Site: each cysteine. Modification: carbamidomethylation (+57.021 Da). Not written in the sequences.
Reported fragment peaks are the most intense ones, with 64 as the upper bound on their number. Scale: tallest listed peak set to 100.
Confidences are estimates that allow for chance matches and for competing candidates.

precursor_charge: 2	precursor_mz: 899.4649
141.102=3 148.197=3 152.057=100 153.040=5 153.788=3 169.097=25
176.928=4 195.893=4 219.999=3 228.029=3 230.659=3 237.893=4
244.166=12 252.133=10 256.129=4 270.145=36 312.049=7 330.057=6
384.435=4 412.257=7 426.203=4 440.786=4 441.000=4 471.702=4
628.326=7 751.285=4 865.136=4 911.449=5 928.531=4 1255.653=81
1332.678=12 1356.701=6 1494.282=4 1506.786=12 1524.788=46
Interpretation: SSVPATPTESNLTTPAPK - fairly high
Chemical formula: C77H128N20O29
Monoisotopic mass: 1796.9156 Da
Intensity explained: 49%
Protein match: Aggrecan core protein (CELE_T23E7.2, H2KZS2)
Neutral mass: 1796.915 Da
Stretches of unproven order: S1-V3, P4-A5, P7-T14, P15-A16, P17-K18
Fragment assignments:
141.102=3(unknown) 148.197=3(unknown) 152.057=100(unknown) 153.040=5(unknown) 153.788=3(unknown) 169.097=25(unknown)
176.928=4(unknown) 195.893=4(unknown) 219.999=3(unknown) 228.029=3(unknown) 230.659=3(unknown) 237.893=4(unknown)
244.166=12(y2) 252.133=10(int(PAT-H2O)) 256.129=4(b3-H2O) 270.145=36(int(PAT)) 312.049=7(unknown) 330.057=6(unknown)
384.435=4(unknown) 412.257=7(y4) 426.203=4(unknown) 440.786=4(unknown) 441.000=4(unknown) 471.702=4(unknown)
628.326=7(y12++) 751.285=4(unknown) 865.136=4(unknown) 911.449=5(unknown) 928.531=4(unknown) 1255.653=81(y12)
1332.678=12(unknown) 1356.701=6(y13) 1494.282=4(unknown) 1506.786=12(y15-H2O) 1524.788=46(y15)

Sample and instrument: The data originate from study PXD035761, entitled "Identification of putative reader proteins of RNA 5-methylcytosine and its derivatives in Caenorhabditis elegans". The sample analysed here came from Caenorhabditis elegans. Experimental condition: material: whole worm lysate, RNA bait pulldown; time: gravid adult; medium: NGM plates with E. coli HB101. Proteins were cut into peptides with trypsin. Recorded on Q Exactive. Note that fragments of known charge are reported as if singly charged.